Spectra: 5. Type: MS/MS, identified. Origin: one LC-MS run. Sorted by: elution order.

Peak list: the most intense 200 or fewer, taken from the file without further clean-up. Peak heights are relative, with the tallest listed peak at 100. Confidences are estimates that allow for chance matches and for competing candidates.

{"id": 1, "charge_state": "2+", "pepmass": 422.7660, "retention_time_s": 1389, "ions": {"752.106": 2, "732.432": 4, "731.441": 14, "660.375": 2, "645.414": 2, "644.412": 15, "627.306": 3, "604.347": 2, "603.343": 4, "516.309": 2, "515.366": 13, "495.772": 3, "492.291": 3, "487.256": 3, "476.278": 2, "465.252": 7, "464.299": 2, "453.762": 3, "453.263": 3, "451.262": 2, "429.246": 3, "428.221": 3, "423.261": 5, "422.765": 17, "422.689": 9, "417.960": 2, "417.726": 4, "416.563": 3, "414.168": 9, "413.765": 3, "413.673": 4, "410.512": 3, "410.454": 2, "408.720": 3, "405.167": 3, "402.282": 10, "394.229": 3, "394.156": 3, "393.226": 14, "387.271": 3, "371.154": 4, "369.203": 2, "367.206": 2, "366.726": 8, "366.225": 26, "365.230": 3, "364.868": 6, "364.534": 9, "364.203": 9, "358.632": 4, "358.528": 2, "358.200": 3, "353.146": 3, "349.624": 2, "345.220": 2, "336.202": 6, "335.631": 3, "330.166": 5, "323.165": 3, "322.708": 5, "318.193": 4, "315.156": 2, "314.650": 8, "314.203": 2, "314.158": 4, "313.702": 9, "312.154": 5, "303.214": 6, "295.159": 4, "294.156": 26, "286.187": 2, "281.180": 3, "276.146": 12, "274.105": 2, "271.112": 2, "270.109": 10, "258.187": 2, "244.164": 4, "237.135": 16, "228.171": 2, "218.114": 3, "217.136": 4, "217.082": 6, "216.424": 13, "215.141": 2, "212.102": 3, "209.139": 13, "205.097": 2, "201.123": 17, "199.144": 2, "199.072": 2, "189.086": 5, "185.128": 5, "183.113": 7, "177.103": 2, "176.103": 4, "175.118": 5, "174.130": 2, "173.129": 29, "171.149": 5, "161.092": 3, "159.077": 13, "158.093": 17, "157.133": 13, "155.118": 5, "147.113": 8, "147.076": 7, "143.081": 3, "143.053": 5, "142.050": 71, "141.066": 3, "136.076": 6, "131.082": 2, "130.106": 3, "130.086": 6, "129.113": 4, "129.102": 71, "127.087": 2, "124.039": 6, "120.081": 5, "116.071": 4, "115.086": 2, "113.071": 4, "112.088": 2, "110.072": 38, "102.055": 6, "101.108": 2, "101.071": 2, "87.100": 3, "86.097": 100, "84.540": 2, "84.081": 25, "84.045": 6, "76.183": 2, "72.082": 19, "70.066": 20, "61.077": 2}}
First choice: LSELVRK
Probability correct: 99%
Other candidates: none in contention
Molecular formula: C37H69N11O11; Explained intensity: 43%; Protein match: Transcription factor A, mitochondrial (Tfam, P40630)
Peak annotations:
| m/z | ion |
|---|---|
| 147.11 | y1 |
| 303.21 | y2 |
| 402.28 | y3 |
| 515.37 | y4 |
| 258.19 | y4++ |
| 644.41 | y5 |
| 322.71 | y5++ |
| 731.44 | y6 |
| 366.23 | y6++ |
| 201.12 | b2 |
| 330.17 | b3 |
| 129.10 | y1-H2O |
| 130.09 | y1-NH3 |
| 286.19 | y2-NH3 |
| 313.70 | y5-H2O++ |
| 183.11 | b2-H2O |
| 312.15 | b3-H2O |
| 173.13 | a2 |
| 413.77 | prec-H2O++ |
| 422.77 | prec++ |
| 72.08 | imm(V) |
| 84.05 | imm(E-H2O) |
| 84.08 | imm(K-NH3) |
| 86.10 | imm(L/I) |
| 101.11 | imm(K) |
| 102.06 | imm(E) |
| 112.09 | imm(R-NH3) |
| 129.11 | imm(R) |
| 87.10 | imm(L/I) isotope |
| 130.11 | y1-H2O isotope |
| 174.13 | a2 isotope |
| 314.20 | y5-H2O++ isotope |
| 366.73 | y6++ isotope |
| 645.41 | y5 isotope |

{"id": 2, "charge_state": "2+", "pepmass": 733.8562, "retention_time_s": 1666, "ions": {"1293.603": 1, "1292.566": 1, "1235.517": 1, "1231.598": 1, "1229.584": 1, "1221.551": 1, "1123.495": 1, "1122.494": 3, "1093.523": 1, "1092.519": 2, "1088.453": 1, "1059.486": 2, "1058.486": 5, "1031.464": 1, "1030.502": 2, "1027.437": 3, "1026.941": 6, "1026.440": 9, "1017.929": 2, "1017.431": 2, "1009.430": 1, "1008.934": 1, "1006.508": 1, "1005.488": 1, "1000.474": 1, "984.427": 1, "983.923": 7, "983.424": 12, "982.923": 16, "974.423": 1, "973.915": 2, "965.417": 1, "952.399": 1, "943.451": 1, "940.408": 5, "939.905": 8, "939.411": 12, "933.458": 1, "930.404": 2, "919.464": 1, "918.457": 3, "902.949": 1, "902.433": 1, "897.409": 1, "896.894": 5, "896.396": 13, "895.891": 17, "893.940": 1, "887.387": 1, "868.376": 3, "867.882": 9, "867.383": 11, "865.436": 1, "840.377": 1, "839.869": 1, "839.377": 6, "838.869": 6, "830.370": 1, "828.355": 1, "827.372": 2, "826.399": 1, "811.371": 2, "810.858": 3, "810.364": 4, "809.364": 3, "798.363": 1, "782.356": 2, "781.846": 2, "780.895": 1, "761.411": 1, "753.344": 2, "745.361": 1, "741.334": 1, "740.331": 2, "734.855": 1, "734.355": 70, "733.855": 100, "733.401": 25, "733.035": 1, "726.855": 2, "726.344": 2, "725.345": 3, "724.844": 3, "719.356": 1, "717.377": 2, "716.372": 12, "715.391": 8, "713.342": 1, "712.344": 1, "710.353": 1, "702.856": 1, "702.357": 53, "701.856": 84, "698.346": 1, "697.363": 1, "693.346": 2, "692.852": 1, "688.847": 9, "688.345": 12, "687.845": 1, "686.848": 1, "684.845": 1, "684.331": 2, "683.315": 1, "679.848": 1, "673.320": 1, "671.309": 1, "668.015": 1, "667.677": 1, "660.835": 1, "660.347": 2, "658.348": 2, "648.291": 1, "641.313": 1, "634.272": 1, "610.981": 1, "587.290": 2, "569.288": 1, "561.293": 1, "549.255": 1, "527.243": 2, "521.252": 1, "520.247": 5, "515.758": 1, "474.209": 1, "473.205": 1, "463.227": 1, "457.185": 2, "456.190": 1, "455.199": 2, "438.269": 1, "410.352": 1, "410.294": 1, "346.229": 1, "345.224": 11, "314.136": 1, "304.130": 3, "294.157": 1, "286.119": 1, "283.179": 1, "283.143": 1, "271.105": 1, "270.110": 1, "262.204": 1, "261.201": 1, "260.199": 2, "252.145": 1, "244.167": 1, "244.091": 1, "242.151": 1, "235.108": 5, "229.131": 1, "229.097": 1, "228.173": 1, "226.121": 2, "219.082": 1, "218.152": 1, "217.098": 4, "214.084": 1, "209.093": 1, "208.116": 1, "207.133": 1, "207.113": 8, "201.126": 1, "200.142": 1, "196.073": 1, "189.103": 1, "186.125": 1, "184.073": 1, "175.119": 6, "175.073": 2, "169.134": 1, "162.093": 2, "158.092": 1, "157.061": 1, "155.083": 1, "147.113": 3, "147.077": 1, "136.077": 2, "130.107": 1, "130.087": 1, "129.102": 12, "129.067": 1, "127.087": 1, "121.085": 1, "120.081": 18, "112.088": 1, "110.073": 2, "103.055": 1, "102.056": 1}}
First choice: M(ox)ARSSPYPTDVAR
Probability correct: 90%
Other candidates: none in contention
Molecular formula: C61H99N19O21S; Explained intensity: 47%
Peak annotations:
| m/z | ion |
|---|---|
| 175.12 | y1 |
| 345.22 | y3 |
| 561.29 | y5 |
| 658.35 | y6 |
| 918.46 | y8 |
| 1005.49 | y9 |
| 1092.52 | y10 |
| 660.35 | y12++ |
| 219.08 | b2 |
| 809.36 | b7 |
| 1122.49 | b10 |
| 1221.55 | b11 |
| 1292.57 | b12 |
| 158.09 | y1-NH3 |
| 229.13 | y2-NH3 |
| 641.31 | y6-NH3 |
| 1231.60 | y11-NH3 |
| 745.36 | b7-CH4SO |
| 1058.49 | b10-CH4SO |
| 701.86 | prec-CH4SO++ |
| 724.84 | prec-H2O++ |
| 725.35 | prec-NH3++ |
| 733.86 | prec++ |
| 112.09 | imm(R-NH3) |
| 136.08 | imm(Y) |
| 346.23 | y3 isotope |
| 702.36 | prec-CH4SO++ isotope |
| 702.86 | prec-CH4SO++ 2nd isotope |
| 734.36 | prec++ isotope |
| 734.86 | prec++ 2nd isotope |
| 919.46 | y8 isotope |
| 1059.49 | b10-CH4SO isotope |
| 1093.52 | y10 isotope |
| 1123.50 | b10 isotope |
Probably co-isolated: FSSSGGGGGGGRFSSSSGYGGGSSR, charge 3, m/z 733.65; its peaks: b2 235.11, y5 463.23, y6 520.25, y8 740.33, y12 1088.45, y13 1235.52

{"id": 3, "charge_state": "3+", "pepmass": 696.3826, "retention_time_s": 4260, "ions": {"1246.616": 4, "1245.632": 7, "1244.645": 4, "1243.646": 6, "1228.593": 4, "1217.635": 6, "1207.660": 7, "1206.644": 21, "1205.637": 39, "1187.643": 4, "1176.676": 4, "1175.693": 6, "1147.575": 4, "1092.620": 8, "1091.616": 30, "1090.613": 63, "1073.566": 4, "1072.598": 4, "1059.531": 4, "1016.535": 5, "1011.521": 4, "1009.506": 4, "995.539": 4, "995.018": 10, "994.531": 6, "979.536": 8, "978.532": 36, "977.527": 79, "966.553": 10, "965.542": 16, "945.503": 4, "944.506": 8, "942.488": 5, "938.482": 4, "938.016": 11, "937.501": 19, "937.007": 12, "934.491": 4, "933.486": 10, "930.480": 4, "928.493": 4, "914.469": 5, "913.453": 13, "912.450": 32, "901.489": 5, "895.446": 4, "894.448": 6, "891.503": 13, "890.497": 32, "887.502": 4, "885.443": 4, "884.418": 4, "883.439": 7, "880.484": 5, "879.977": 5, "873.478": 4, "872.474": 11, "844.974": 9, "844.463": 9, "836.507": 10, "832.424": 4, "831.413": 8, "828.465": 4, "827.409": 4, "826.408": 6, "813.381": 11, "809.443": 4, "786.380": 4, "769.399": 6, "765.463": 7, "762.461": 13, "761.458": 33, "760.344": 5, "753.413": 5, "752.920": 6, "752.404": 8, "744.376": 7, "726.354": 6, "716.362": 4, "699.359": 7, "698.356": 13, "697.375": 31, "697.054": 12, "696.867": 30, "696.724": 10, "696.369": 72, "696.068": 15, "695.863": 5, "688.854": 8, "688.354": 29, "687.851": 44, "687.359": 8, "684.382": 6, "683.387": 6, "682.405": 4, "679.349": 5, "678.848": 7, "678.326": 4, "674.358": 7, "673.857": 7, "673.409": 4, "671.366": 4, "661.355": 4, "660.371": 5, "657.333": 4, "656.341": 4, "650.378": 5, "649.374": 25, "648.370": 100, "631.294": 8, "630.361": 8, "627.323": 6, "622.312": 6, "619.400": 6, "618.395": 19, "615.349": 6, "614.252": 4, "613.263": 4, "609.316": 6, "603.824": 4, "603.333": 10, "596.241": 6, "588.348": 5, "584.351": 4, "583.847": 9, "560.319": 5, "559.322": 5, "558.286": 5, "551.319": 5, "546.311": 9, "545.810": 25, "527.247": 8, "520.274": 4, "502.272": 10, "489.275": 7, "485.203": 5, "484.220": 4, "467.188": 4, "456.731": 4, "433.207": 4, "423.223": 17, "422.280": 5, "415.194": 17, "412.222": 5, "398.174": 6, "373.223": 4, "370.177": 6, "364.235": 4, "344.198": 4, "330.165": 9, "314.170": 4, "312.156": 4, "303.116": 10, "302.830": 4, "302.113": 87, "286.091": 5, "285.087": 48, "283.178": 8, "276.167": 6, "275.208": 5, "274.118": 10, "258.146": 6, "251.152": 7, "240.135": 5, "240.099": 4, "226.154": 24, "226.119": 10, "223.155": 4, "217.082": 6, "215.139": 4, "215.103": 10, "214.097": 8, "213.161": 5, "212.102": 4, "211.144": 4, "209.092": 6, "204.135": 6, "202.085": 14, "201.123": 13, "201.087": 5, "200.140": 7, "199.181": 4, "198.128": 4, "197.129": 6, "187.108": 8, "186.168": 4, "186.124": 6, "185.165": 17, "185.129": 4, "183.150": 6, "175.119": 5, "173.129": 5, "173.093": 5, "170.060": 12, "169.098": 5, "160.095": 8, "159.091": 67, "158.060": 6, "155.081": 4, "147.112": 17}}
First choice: VDAANRLGDPLEAFPVFKK
Probability correct: 90%
Other candidates: none in contention
Molecular formula: C96H151N25O27; Explained intensity: 12%; Protein match: N-alpha-acetyltransferase 40 (Naa40, Q8VE10)
Peak annotations:
| m/z | ion |
|---|---|
| 147.11 | y1 |
| 275.21 | y2 |
| 422.28 | y3 |
| 618.40 | y5 |
| 765.46 | y6 |
| 836.51 | y7 |
| 965.54 | y8 |
| 1175.69 | y10 |
| 588.35 | y10++ |
| 674.36 | y12++ |
| 901.49 | y16++ |
| 937.01 | y17++ |
| 994.53 | y18++ |
| 215.10 | b2 |
| 627.32 | b6 |
| 912.45 | b9 |
| 456.73 | b9++ |
| 1009.51 | b10 |
| 928.49 | y17-NH3++ |
| 609.32 | b6-H2O |
| 894.45 | b9-H2O |
| 726.35 | b14-H2O++ |
| 187.11 | a2 |
| 258.15 | a3 |
| 619.40 | y5 isotope |
| 895.45 | b9-H2O isotope |
| 913.45 | b9 isotope |
| 937.50 | y17++ isotope |
| 966.55 | y8 isotope |
Probably co-isolated: WDLSELPKFEK, charge 2, m/z 696.36; its peaks: b2 302.11, b3 415.19, y3 423.22, y4 551.32, y5 648.37, y6 761.46, y7 890.50, y8 977.53, y9 1090.61, y10 1205.64

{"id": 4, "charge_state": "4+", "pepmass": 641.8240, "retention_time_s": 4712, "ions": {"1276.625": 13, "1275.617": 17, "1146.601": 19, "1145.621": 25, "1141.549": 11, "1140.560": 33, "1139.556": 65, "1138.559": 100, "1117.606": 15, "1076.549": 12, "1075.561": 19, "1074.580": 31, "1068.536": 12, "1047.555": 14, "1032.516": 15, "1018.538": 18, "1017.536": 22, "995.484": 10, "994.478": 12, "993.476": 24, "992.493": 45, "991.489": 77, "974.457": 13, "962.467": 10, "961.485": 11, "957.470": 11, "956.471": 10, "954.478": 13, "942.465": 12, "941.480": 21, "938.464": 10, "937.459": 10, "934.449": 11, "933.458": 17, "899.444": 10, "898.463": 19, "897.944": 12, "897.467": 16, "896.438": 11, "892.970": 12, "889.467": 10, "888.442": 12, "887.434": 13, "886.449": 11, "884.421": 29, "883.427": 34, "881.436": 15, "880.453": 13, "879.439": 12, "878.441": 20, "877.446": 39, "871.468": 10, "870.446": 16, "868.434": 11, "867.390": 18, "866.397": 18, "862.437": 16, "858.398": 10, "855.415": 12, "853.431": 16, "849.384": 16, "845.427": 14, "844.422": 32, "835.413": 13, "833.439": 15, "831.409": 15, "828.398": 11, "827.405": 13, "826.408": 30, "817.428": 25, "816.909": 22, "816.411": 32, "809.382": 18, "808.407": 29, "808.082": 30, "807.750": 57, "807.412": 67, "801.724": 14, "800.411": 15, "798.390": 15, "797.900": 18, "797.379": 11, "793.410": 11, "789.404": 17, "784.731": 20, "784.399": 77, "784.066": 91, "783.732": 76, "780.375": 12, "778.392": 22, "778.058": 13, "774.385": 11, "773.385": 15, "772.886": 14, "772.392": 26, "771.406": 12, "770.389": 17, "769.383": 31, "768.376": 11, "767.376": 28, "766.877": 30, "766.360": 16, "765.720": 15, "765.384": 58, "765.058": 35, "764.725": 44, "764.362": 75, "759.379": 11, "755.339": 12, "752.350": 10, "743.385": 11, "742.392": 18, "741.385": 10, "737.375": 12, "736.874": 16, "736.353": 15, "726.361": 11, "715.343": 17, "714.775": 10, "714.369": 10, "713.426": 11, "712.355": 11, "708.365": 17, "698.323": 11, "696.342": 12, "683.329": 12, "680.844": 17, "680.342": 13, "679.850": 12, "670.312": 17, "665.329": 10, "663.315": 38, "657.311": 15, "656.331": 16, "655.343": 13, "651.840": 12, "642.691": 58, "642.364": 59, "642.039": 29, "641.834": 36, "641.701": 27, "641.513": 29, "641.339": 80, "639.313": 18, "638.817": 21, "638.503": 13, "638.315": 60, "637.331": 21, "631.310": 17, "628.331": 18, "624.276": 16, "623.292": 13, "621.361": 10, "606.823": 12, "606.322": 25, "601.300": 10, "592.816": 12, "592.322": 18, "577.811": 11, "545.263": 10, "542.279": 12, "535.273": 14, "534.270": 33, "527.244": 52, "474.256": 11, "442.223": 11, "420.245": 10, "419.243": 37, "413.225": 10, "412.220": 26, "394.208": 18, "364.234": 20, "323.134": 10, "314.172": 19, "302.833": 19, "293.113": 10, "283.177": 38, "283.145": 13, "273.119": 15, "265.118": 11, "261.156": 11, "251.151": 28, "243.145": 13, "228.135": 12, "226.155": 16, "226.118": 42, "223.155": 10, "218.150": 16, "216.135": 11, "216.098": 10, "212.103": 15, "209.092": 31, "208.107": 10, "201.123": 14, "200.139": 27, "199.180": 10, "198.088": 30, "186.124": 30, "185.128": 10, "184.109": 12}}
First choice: GSAGPMRLYVGSLHFNITEDMLR
Probability correct: 99%
Other candidates: none in contention
Molecular formula: C112H178N32O33S2; Explained intensity: 38%; Protein match: RNA-binding protein 39 (Rbm39, Q8VH51)
Peak annotations:
| m/z | ion |
|---|---|
| 419.24 | y3 |
| 534.27 | y4 |
| 663.32 | y5 |
| 764.36 | y6 |
| 877.45 | y7 |
| 991.49 | y8 |
| 1138.56 | y9 |
| 1275.62 | y10 |
| 638.32 | y10++ |
| 766.88 | y13++ |
| 816.41 | y14++ |
| 897.94 | y15++ |
| 954.48 | y16++ |
| 1146.60 | y19++ |
| 764.73 | y19+++ |
| 783.73 | y20+++ |
| 807.41 | y21+++ |
| 216.10 | b3 |
| 273.12 | b4 |
| 657.31 | b7 |
| 933.46 | b9 |
| 1032.52 | b10 |
| 844.42 | b16++ |
| 974.46 | y8-NH3 |
| 198.09 | b3-H2O |
| 778.39 | b15-H2O++ |
| 835.41 | b16-H2O++ |
| 637.33 | prec-H2O++++ |
| 226.12 | internal-AGP |
| 442.22 | internal-GPMR |
| 420.25 | y3 isotope |
| 535.27 | y4 isotope |
| 638.82 | y10++ isotope |
| 639.31 | y10++ 2nd isotope |
| 765.06 | y19+++ isotope |
| 767.38 | y13++ isotope |
| 784.07 | y20+++ isotope |
| 784.40 | y20+++ 2nd isotope |
| 784.73 | y20+++ 3rd isotope |
| 807.75 | y21+++ isotope |
| 808.08 | y21+++ 2nd isotope |
| 816.91 | y14++ isotope |
| 992.49 | y8 isotope |
| 1139.56 | y9 isotope |
| 1140.56 | y9 2nd isotope |
| 1276.63 | y10 isotope |

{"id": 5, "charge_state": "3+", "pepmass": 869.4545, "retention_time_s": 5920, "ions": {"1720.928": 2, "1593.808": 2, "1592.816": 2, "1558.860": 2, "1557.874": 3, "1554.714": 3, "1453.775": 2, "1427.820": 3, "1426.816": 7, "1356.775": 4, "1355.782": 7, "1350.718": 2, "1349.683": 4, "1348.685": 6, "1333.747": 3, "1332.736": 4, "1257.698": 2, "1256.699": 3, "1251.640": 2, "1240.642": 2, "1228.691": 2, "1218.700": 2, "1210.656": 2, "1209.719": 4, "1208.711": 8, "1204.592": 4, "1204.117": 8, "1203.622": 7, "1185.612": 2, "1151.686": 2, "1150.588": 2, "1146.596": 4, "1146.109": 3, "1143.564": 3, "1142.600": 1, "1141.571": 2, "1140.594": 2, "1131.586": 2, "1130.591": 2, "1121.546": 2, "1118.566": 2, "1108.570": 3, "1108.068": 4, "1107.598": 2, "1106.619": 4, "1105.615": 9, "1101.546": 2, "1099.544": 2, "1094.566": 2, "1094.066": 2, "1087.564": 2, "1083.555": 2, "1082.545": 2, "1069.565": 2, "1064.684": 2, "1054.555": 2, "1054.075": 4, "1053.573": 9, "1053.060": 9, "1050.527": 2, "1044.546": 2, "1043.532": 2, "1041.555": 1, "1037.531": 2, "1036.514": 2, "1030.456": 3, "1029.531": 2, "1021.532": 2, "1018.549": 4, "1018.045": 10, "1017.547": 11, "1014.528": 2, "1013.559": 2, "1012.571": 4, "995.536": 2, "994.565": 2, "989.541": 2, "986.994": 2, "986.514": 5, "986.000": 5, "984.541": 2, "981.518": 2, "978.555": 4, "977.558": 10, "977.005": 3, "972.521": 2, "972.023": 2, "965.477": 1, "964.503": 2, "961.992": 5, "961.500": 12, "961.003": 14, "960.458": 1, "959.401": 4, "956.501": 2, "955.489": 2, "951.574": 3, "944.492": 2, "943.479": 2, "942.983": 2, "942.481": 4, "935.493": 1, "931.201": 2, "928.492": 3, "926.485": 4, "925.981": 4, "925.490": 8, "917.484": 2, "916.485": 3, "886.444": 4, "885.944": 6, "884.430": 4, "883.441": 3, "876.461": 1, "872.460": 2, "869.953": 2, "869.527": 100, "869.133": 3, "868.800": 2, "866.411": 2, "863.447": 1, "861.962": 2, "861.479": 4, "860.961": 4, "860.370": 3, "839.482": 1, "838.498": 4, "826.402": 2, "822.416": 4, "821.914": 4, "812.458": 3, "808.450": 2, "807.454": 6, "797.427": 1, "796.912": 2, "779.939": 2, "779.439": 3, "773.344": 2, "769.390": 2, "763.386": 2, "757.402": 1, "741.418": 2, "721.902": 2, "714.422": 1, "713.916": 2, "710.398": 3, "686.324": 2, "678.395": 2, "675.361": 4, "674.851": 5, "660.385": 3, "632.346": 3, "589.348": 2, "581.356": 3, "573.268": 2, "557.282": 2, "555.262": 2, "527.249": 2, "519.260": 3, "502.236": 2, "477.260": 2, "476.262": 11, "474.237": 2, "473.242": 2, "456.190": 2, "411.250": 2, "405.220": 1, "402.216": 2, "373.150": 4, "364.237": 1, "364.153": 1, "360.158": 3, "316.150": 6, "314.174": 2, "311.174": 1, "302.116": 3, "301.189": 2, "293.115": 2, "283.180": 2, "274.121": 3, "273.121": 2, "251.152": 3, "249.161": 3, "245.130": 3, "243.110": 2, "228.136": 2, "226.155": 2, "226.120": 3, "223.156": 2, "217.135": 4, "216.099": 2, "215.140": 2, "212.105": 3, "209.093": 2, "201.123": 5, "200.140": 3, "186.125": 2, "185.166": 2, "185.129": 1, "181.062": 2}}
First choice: TVDWALAEYMAFGSLLKEGIHVR
Probability correct: 99%
Other candidates: none in contention
Molecular formula: C120H184N30O33S; Explained intensity: 27%
Peak annotations:
| m/z | ion |
|---|---|
| 411.25 | y3 |
| 581.36 | y5 |
| 710.40 | y6 |
| 838.50 | y7 |
| 951.57 | y8 |
| 1151.69 | y10 |
| 1208.71 | y11 |
| 1355.78 | y12 |
| 678.40 | y12++ |
| 1426.82 | y13 |
| 713.92 | y13++ |
| 1557.87 | y14 |
| 779.44 | y14++ |
| 1720.93 | y15 |
| 860.96 | y15++ |
| 925.49 | y16++ |
| 961.00 | y17++ |
| 1017.55 | y18++ |
| 1053.06 | y19++ |
| 1146.11 | y20++ |
| 1203.62 | y21++ |
| 201.12 | b2 |
| 316.15 | b3 |
| 502.24 | b4 |
| 573.27 | b5 |
| 757.40 | b7 |
| 916.49 | y16-H2O++ |
| 1044.55 | y19-NH3++ |
| 555.26 | b5-H2O |
| 474.24 | a4 |
| 863.45 | prec-H2O+++ |
| 314.17 | internal-LAE |
| 364.15 | internal-AEY |
| 373.15 | internal-DWA |
| 714.42 | y13++ isotope |
| 779.94 | y14++ isotope |
| 961.50 | y17++ isotope |
| 1018.05 | y18++ isotope |
| 1018.55 | y18++ 2nd isotope |
| 1204.12 | y21++ isotope |
| 1209.72 | y11 isotope |
| 1356.78 | y12 isotope |
| 1427.82 | y13 isotope |

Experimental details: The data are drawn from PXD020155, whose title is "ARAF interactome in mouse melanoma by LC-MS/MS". The sample comes from Mus musculus. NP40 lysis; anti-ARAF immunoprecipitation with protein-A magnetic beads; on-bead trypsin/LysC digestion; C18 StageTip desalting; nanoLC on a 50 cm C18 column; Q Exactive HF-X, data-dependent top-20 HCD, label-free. Conditions of this sample: strain: NRAS-mutated mouse melanoma cells; material: cultured melanoma cells; medium: HAM F-12 with 10% fetal bovine serum; extract: anti-ARAF immunoprecipitation, on-bead tryptic digest. Digest: trypsin. Which instrument and fragmentation? Q Exactive HF-X and HCD.